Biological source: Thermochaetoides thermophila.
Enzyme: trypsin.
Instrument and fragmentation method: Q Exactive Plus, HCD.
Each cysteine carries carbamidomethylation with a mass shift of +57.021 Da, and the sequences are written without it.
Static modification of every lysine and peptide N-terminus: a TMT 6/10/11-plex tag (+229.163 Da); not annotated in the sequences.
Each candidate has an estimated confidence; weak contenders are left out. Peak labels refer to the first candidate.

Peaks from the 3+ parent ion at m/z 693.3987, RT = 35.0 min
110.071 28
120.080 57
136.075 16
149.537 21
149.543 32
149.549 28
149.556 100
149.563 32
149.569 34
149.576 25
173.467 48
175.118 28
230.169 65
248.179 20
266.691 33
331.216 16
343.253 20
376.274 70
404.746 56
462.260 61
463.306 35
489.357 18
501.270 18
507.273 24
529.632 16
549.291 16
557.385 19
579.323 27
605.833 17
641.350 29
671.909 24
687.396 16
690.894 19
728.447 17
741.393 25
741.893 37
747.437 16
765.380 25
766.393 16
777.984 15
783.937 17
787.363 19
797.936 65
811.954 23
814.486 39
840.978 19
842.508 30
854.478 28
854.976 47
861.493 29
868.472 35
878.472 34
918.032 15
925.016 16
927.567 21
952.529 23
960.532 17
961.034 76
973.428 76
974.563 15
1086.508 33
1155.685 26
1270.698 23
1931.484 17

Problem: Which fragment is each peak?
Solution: y1 at 175.118, y2²⁺ at 266.691, y3²⁺ at 331.216, y4²⁺ at 404.746, y5²⁺ at 462.260, y12²⁺ at 868.472, b1 at 343.253, b3 at 557.385, b5 at 814.486, b6 at 927.567, b8 at 1155.685, b9 at 1270.698, precursor-H2O³⁺ at 687.396, imm. F at 120.080, cleaved tag at 230.169

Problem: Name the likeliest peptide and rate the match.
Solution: ITLQELLDDFEKR, near certain

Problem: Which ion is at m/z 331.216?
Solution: m/z 331.216 is y3²⁺: the last 3 residues (EKR), charge 2+.

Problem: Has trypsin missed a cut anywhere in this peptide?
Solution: The peptide has 1, after K12.

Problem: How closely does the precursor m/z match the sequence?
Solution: Against the calculated m/z of 693.4014, the error is -4.0 ppm.

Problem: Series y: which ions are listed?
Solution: y1, y2, y3, y4, y5 and y12.